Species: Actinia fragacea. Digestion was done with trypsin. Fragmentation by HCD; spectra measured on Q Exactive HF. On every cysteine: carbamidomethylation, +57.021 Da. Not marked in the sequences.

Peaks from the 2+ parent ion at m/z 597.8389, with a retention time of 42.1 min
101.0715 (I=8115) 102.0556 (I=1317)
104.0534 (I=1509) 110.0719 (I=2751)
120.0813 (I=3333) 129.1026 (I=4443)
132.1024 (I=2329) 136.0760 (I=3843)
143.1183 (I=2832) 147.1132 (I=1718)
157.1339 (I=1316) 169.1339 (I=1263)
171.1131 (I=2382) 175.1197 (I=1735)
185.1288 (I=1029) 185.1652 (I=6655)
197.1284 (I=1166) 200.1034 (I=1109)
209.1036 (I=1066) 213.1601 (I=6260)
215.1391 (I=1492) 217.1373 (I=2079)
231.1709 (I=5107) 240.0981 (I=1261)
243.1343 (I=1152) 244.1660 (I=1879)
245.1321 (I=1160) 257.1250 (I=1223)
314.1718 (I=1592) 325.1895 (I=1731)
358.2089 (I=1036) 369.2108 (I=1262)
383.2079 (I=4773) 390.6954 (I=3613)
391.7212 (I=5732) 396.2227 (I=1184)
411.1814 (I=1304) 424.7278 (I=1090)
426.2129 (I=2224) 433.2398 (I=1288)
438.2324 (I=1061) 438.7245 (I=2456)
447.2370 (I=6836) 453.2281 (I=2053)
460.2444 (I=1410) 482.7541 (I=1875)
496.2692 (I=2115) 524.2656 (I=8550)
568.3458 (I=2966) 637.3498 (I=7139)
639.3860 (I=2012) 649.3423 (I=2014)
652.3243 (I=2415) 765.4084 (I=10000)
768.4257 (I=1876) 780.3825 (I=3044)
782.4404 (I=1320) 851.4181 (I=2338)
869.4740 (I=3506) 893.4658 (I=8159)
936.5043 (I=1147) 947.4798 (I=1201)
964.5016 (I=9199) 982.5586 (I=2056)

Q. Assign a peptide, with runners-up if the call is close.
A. IMAHAIQQAVL (confident)

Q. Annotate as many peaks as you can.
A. 101.0715 [imm Q], 104.0534 [imm M], 110.0719 [imm H], 132.1024 [y1+], 143.1183 [int(AV-CO)], 157.1339 [int(AI-CO)], 171.1131 [int(AV)], 185.1288 [int(AI)], 200.1034 [int(QA)], 209.1036 [int(AH)], 213.1601 [y2-H2O+], 217.1373 [a2+], 231.1709 [y2+], 245.1321 [b2+], 257.1250 [int(QQ)], 383.2079 [b7++], 411.1814 [int(MAHA)], 438.2324 [b8-H2O++], 438.7245 [b8-NH3++], 447.2370 [b8++], 453.2281 [b4+], 482.7541 [b9++], 496.2692 [a5+], 524.2656 [b5+], 637.3498 [b6+], 765.4084 [b7+], 893.4658 [b8+], 936.5043 [a9+], 947.4798 [b9-NH3+], 964.5016 [b9+]

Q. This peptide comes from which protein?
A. Uncharacterized protein LOC116290938 (LOC116290938, A0A6P8HMQ5, Actinia tenebrosa), residues 71 to 81; it is shared, with other genes numbering 1.